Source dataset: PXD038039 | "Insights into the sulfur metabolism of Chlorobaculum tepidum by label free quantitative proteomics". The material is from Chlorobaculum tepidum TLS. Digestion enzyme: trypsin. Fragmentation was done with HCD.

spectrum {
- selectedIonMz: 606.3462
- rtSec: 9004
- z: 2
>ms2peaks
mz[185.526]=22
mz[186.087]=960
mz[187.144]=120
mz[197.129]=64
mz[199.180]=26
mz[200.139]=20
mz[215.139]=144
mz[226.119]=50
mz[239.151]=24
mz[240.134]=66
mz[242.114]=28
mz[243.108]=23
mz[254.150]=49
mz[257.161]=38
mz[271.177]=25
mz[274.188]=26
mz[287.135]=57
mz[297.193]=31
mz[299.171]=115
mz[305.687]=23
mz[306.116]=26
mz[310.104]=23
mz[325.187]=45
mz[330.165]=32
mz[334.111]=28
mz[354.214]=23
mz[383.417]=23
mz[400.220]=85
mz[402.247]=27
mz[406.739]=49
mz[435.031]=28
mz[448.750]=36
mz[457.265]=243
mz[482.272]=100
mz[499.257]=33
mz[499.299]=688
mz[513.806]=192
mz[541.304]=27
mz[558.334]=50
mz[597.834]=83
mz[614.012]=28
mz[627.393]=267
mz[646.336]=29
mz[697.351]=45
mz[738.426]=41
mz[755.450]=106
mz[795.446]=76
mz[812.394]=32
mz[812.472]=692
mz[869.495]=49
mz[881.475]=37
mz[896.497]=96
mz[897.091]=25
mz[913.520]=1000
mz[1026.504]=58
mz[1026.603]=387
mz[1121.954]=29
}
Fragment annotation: 186.087 is b2, 187.144 is int. IT-CO, 197.129 is int. IT-H2O, 215.139 is int. IT, 226.119 is int. PQ, 257.161 is y2-NH3, 271.177 is a3, 274.188 is y2, 287.135 is int. TGQ, 299.171 is b3, 305.687 is y5-NH3++, 325.187 is int. PQV, 354.214 is int. QKP, 400.220 is b4, 402.247 is y3, 406.739 is y7++, 448.750 is y8-NH3++, 457.265 is y8++, 482.272 is y4-NH3, 499.299 is y4, 513.806 is y9++, 597.834 is precursor-NH3++, 627.393 is y5, 738.426 is y6-NH3, 755.450 is y6, 795.446 is y7-NH3, 812.472 is y7, 896.497 is y8-NH3, 913.520 is y8, 1026.603 is y9
Candidates, best first:
- GQITGQKPQVR [99%]
Mods: none; Elemental formula: C51H90N18O16; Theoretical neutral mass: 1210.6782 Da; Matched intensity: 87%; Cleavages seen: 8 of 10; Protein match: Large ribosomal subunit protein uL5 (rplE, Q8KAI4); Organism: Chlorobaculum tepidum; Stretches of unproven order: G1-Q2, V10-R11